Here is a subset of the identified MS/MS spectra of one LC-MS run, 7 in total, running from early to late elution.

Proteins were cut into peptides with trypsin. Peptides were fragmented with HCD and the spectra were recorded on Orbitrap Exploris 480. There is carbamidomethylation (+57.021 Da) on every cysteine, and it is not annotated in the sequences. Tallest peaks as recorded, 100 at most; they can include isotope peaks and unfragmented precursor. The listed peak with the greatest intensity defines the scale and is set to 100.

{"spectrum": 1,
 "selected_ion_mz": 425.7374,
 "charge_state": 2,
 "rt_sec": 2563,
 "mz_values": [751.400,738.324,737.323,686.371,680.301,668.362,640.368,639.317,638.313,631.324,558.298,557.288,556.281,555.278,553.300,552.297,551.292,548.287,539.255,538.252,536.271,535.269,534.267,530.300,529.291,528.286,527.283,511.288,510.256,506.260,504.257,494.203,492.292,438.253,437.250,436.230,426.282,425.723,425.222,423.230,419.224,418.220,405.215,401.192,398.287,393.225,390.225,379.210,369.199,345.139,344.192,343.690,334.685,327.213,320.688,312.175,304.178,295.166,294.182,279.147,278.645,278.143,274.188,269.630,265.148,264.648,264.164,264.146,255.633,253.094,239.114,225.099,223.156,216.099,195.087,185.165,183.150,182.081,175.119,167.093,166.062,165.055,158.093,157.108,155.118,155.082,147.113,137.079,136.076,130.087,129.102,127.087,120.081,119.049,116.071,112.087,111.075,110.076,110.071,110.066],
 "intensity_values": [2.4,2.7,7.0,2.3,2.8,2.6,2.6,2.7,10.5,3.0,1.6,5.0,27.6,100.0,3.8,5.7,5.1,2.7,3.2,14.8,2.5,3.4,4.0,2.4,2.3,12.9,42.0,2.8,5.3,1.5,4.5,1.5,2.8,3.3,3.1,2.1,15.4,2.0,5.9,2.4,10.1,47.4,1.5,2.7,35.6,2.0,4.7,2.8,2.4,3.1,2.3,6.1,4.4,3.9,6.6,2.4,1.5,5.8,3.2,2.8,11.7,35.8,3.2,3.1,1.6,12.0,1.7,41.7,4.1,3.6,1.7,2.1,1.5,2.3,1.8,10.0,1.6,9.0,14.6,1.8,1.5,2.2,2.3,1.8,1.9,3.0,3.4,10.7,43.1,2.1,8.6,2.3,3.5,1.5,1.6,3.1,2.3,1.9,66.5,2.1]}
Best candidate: VISQEFK
Confidence: 0.90
PTMs: none; Precursor mass error: +0.7 ppm; Bond coverage: 6 of 6; Precursor neutral mass: 849.460 Da
Marked peaks: [(638.31, "y5"), (185.17, "a2"), (129.10, "y1-H2O"), (551.29, "y4"), (534.27, "y4-NH3"), (120.08, "imm. F"), (147.11, "y1"), (294.18, "y2"), (639.32, "y5 iso1"), (423.23, "y3"), (751.40, "y6"), (130.09, "y1-NH3"), (405.22, "y3-H2O")]

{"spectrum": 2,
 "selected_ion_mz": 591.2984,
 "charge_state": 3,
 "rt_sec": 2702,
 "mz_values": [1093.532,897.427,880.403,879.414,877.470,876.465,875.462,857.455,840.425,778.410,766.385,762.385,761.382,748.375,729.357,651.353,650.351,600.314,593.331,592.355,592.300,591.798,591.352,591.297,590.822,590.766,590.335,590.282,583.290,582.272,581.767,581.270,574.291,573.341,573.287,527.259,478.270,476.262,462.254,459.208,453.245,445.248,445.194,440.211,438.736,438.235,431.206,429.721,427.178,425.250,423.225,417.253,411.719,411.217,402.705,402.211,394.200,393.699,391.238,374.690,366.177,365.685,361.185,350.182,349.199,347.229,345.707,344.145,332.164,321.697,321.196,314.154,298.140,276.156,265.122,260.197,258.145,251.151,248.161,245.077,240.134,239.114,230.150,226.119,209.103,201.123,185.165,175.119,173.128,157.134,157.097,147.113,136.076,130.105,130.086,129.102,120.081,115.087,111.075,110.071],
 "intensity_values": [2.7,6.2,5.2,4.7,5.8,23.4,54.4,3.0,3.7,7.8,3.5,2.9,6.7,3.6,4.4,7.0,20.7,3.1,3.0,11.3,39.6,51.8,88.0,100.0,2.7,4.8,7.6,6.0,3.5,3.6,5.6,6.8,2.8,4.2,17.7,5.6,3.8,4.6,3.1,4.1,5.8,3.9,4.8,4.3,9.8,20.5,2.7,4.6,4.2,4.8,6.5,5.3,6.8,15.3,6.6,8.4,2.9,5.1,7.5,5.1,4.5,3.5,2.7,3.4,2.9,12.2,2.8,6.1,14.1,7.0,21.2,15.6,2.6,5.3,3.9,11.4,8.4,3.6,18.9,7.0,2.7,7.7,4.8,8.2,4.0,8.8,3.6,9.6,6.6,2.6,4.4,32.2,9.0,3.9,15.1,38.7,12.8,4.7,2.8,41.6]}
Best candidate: HTKPSQSMPQGGIFEK
Confidence: 0.99
PTMs: none; Precursor mass error: +0.6 ppm; Bond coverage: 10 of 15; Precursor neutral mass: 1770.873 Da
Marked peaks: [(591.30, "parent+++"), (875.46, "y8"), (110.07, "imm. H"), (129.10, "y1-H2O"), (147.11, "y1"), (876.47, "y8 iso1"), (650.35, "y6"), (438.24, "y8++"), (130.09, "y1-NH3"), (120.08, "imm. F"), (438.74, "y8++ iso1"), (258.15, "y2-H2O"), (226.12, "int PQ"), (778.41, "y7"), (239.11, "b2"), (651.35, "y6 iso1"), (761.38, "y7-NH3"), (423.23, "y3"), (897.43, "b8"), (877.47, "y8 iso2"), (453.25, "int PQGGI"), (276.16, "y2"), (880.40, "b8-NH3"), (374.69, "b7-H2O++"), (230.15, "int TK"), (879.41, "b8-H2O"), (429.72, "y8-NH3++"), (440.21, "b8-H2O++"), (130.11, "y1-H2O iso1"), (748.38, "b7-H2O"), (766.39, "b7"), (350.18, "b3-NH3"), (600.31, "int PQGGIF"), (857.46, "y8-H2O"), (593.33, "y5"), (349.20, "b3-H2O"), (762.39, "y7-NH3 iso1"), (111.08, "imm. H iso1"), (1093.53, "y10")]

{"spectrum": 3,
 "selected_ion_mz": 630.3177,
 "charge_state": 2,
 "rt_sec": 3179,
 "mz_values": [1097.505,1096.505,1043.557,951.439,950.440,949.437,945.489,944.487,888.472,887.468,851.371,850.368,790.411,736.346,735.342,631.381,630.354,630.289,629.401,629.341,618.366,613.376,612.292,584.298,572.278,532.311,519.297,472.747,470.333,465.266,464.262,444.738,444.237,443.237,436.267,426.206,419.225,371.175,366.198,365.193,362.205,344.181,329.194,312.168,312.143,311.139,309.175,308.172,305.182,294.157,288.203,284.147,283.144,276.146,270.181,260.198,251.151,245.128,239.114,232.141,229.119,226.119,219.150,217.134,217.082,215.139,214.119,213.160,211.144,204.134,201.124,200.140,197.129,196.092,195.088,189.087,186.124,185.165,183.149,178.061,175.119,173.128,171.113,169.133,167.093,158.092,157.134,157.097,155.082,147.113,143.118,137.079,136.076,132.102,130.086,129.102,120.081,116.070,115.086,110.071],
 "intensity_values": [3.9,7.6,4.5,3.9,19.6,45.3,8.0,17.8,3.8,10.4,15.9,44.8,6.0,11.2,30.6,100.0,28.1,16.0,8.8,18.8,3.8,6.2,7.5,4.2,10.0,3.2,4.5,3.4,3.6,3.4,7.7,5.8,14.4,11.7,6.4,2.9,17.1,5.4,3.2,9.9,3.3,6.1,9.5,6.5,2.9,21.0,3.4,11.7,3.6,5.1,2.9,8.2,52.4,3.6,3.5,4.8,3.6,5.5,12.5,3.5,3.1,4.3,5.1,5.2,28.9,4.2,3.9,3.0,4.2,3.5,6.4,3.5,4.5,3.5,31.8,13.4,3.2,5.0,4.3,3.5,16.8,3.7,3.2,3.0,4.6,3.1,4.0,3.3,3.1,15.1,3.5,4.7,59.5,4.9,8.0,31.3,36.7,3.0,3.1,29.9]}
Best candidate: SEVGPGDVCVIK
Confidence: 0.99
PTMs: only the fixed ones; Precursor mass error: -1.5 ppm; Bond coverage: 8 of 11; Precursor neutral mass: 1258.621 Da
Marked peaks: [(129.10, "y1-H2O"), (217.08, "b2"), (944.49, "y9"), (147.11, "y1"), (444.24, "y8++"), (189.09, "a2"), (887.47, "y8"), (945.49, "y9 iso1"), (130.09, "y1-NH3"), (790.41, "y7"), (444.74, "y8++ iso1"), (260.20, "y2"), (1043.56, "y10"), (519.30, "y4"), (618.37, "y5"), (888.47, "y8 iso1"), (472.75, "y9++")]

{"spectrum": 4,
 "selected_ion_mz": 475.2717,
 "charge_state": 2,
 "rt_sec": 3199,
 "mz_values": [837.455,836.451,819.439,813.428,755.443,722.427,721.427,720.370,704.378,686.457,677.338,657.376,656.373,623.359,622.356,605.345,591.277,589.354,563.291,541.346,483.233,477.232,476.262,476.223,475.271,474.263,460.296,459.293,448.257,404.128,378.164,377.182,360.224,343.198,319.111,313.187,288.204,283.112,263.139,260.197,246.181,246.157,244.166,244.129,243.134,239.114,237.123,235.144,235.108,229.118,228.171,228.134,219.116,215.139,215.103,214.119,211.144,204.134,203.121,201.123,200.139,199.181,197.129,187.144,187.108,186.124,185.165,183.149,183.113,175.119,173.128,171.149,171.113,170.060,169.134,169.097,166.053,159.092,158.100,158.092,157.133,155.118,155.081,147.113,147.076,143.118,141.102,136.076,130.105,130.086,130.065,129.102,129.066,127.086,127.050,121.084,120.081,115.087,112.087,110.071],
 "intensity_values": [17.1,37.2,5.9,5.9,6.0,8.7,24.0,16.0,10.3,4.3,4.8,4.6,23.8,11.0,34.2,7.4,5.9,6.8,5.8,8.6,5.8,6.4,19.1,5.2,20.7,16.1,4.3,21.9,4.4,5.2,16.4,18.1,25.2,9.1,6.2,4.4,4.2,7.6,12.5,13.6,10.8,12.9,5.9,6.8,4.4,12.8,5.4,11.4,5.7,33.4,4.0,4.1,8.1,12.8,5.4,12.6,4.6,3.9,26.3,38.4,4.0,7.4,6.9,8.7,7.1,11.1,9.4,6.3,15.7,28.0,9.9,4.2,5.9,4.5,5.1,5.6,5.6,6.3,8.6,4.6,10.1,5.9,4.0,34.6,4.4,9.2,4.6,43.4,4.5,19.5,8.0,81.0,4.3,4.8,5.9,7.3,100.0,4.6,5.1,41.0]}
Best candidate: IDVYVNVK
Confidence: 0.99
PTMs: none; Precursor mass error: +0.9 ppm; Bond coverage: 7 of 7; Precursor neutral mass: 948.529 Da
Marked peaks: [(129.10, "y1-H2O"), (136.08, "imm. Y"), (201.12, "a2"), (836.45, "y7"), (147.11, "y1"), (622.36, "y5"), (229.12, "b2"), (360.22, "y3"), (721.43, "y6"), (459.29, "y4"), (475.27, "parent++"), (130.09, "y1-NH3"), (377.18, "int YVN"), (837.46, "y7 iso1"), (378.16, "int DVY"), (623.36, "y5 iso1"), (246.18, "y2"), (343.20, "y3-NH3"), (722.43, "y6 iso1"), (477.23, "int DVYV"), (130.11, "y1-H2O iso1"), (313.19, "int VNV"), (460.30, "y4 iso1"), (228.17, "y2-H2O")]

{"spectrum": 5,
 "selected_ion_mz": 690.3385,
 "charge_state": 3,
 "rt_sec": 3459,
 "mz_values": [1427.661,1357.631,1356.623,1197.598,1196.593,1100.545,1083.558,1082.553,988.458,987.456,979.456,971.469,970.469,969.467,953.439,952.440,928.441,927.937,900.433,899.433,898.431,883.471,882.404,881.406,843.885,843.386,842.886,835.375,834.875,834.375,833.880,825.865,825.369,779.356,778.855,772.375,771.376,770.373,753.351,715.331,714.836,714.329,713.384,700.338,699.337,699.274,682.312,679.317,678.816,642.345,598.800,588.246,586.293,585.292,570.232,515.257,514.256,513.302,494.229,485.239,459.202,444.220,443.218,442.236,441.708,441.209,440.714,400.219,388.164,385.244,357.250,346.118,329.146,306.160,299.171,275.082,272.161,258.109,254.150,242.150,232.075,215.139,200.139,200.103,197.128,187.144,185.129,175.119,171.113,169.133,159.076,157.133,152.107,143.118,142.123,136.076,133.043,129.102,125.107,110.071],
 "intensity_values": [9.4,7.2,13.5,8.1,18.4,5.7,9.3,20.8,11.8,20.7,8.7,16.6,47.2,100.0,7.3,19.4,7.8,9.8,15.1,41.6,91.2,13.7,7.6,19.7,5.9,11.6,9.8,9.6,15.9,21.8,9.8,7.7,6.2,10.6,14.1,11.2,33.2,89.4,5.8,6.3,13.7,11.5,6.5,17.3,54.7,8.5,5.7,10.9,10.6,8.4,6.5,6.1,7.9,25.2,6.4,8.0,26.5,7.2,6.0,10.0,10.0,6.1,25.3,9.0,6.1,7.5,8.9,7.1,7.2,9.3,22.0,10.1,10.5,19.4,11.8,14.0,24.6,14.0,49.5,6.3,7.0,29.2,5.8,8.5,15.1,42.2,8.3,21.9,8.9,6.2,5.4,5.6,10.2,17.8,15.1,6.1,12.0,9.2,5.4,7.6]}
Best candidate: LTGLQEACNLAQANAAHMR
Confidence: 0.99
PTMs: only the fixed ones; Precursor mass error: -0.3 ppm; Bond coverage: 17 of 18; Precursor neutral mass: 2067.994 Da
Marked peaks: [(969.47, "y9"), (898.43, "y8"), (770.37, "y7"), (699.34, "y6"), (254.15, "b3-H2O"), (970.47, "y9 iso1"), (187.14, "a2"), (899.43, "y8 iso1"), (771.38, "y7 iso1"), (215.14, "b2"), (514.26, "y4"), (443.22, "y3"), (585.29, "y5"), (272.16, "b3"), (357.25, "a4"), (175.12, "y1"), (834.38, "y15-NH3++"), (1082.55, "y10"), (987.46, "b9"), (881.41, "y8-NH3"), (952.44, "y9-NH3"), (306.16, "y2"), (1196.59, "y11"), (143.12, "int GL-CO"), (700.34, "y6 iso1"), (971.47, "y9 iso2"), (834.88, "y15-NH3++ iso1"), (197.13, "b2-H2O"), (900.43, "y8 iso2"), (778.86, "y14++"), (275.08, "int CN"), (258.11, "int QE"), (714.84, "y13++ iso1"), (1356.62, "y12"), (133.04, "imm. C(cam)"), (299.17, "int GLQ"), (988.46, "b9 iso1"), (843.39, "y15++ iso1"), (714.33, "y13++"), (772.38, "y7 iso2"), (679.32, "y12++ iso1"), (779.36, "y14++ iso1"), (678.82, "y12++"), (329.15, "int QEA"), (346.12, "int ACN"), (459.20, "int ACNL"), (485.24, "y9++"), (833.88, "y15-H2O++"), (842.89, "y15++"), (927.94, "y17++"), (835.38, "y15-NH3++ iso2"), (1427.66, "y13"), (1083.56, "y10 iso1"), (385.24, "b4"), (171.11, "int GL"), (200.10, "int AQ"), (642.35, "b6"), (185.13, "int LA"), (1197.60, "y11 iso1"), (515.26, "y4 iso1"), (586.29, "y5 iso1"), (928.44, "y17++ iso1"), (110.07, "imm. H"), (882.40, "y8-NH3 iso1"), (441.21, "y8-NH3++"), (953.44, "y9-NH3 iso1"), (1357.63, "y12 iso1"), (513.30, "b5"), (388.16, "int CNL"), (400.22, "int TGLQ"), (232.08, "int AC"), (713.38, "b7"), (598.80, "y11++"), (242.15, "int LQ"), (715.33, "y13++ iso2"), (441.71, "y8-NH3++ iso1"), (444.22, "y3 iso1"), (843.89, "y15++ iso2"), (753.35, "y7-NH3"), (682.31, "y6-NH3"), (1100.55, "b10"), (157.13, "int LA-CO"), (159.08, "int TG")]

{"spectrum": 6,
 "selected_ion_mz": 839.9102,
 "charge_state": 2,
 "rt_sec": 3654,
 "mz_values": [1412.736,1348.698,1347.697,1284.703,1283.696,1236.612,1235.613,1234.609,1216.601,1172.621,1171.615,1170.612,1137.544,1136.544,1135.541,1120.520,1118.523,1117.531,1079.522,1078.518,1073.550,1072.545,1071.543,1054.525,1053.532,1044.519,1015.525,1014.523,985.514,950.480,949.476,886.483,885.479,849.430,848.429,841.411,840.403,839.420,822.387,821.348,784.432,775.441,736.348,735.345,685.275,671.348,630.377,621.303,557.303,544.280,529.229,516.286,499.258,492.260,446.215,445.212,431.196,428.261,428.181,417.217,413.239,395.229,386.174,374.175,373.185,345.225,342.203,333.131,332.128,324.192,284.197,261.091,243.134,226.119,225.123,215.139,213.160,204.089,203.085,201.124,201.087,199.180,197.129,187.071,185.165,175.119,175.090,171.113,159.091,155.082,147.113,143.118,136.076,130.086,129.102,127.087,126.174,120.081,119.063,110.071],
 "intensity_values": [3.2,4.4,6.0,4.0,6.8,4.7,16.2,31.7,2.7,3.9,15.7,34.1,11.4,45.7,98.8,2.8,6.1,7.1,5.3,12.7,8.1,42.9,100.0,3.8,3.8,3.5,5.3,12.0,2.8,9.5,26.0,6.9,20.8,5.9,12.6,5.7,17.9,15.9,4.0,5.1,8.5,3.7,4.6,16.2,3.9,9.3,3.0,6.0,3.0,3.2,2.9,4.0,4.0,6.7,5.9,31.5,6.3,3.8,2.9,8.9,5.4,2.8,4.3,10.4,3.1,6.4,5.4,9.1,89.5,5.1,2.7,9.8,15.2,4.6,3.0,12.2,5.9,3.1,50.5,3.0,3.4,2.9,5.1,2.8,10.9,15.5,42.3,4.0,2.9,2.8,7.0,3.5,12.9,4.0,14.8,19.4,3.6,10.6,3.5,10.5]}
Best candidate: AMELVGETLNEM[Oxidation]GLR
Confidence: 0.99
PTMs: oxidation on M12; Precursor mass error: -0.4 ppm; Bond coverage: 12 of 14; Precursor neutral mass: 1677.806 Da
Marked peaks: [(1071.54, "y10-CH4SO"), (1135.54, "y10"), (332.13, "b3"), (203.09, "b2"), (1136.54, "y10 iso1"), (1072.55, "y10-CH4SO iso1"), (175.09, "a2"), (1170.61, "y11-CH4SO"), (1234.61, "y11"), (445.21, "b4"), (949.48, "y8"), (885.48, "y8-CH4SO"), (1235.61, "y11 iso1"), (735.35, "y6"), (1171.62, "y11-CH4SO iso1"), (175.12, "y1"), (243.13, "int EL"), (1078.52, "y9"), (848.43, "y7"), (215.14, "int TL"), (1014.52, "y9-CH4SO"), (1137.54, "y10 iso2"), (185.17, "int LV-CO"), (374.18, "int MEL"), (261.09, "int ME"), (950.48, "y8 iso1"), (671.35, "y6-CH4SO"), (333.13, "b3 iso1"), (417.22, "a4"), (784.43, "y7-CH4SO"), (1073.55, "y10-CH4SO iso2"), (1117.53, "y10-H2O"), (886.48, "y8-CH4SO iso1"), (1283.70, "y12-CH4SO"), (492.26, "y4"), (345.23, "y3"), (1347.70, "y12"), (621.30, "y5"), (849.43, "y7 iso1"), (213.16, "int LV"), (446.22, "b4 iso1"), (342.20, "int ELV"), (1079.52, "y9 iso1"), (1015.53, "y9-CH4SO iso1"), (197.13, "int TL-H2O"), (324.19, "int ELV-H2O"), (1236.61, "y11 iso2"), (736.35, "y6 iso1"), (1348.70, "y12 iso1"), (516.29, "a5"), (171.11, "int GL"), (1284.70, "y12-CH4SO iso1"), (1172.62, "y11-CH4SO iso2"), (428.26, "y4-CH4SO"), (143.12, "int GL-CO"), (1412.74, "y13-CH4SO"), (544.28, "b5"), (204.09, "b2 iso1"), (225.12, "int EL-H2O"), (557.30, "y5-CH4SO"), (187.07, "int GE"), (1216.60, "y11-H2O")]

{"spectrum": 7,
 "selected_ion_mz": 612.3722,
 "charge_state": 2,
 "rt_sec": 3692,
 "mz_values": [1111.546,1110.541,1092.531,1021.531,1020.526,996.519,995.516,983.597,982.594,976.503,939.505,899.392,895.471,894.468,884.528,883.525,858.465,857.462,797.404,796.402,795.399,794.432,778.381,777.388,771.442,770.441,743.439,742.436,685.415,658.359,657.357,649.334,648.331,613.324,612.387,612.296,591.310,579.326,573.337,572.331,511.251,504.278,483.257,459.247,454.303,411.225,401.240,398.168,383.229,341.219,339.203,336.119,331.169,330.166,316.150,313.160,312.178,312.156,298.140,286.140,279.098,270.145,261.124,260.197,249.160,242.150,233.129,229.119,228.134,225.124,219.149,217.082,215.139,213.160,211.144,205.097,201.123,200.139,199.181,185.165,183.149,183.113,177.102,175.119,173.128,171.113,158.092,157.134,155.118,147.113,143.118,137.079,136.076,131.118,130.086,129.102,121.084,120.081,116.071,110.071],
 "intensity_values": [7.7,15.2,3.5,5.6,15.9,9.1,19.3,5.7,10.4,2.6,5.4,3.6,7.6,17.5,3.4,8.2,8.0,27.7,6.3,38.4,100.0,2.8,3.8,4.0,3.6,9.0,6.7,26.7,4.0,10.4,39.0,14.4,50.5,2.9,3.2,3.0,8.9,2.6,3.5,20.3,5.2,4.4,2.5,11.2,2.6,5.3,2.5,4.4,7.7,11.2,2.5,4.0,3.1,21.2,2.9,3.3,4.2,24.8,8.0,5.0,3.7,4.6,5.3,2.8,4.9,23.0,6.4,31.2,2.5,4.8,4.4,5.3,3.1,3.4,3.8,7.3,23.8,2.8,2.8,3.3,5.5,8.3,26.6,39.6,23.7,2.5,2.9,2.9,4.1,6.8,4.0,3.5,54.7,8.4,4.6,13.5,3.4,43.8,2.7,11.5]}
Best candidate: IQVLLPGDQLK
Confidence: 0.90
PTMs: none; Precursor mass error: +1.1 ppm; Bond coverage: 6 of 10; Precursor neutral mass: 1222.730 Da
Marked peaks: [(657.36, "y6"), (242.15, "b2"), (129.10, "y1-H2O"), (341.22, "b3"), (982.59, "y9"), (658.36, "y6 iso1"), (770.44, "y7"), (883.53, "y8"), (147.11, "y1"), (983.60, "y9 iso1"), (225.12, "b2-NH3"), (130.09, "y1-NH3"), (771.44, "y7 iso1"), (884.53, "y8 iso1"), (260.20, "y2"), (454.30, "b4")]
Likely co-fragmented peptide: GFYDGIIFHR (2+), giving y1 175.12, b2 205.10, y2 312.18, y3 459.25, y4 572.33, y5 685.42, y6 742.44, y7 857.46, y8 1020.53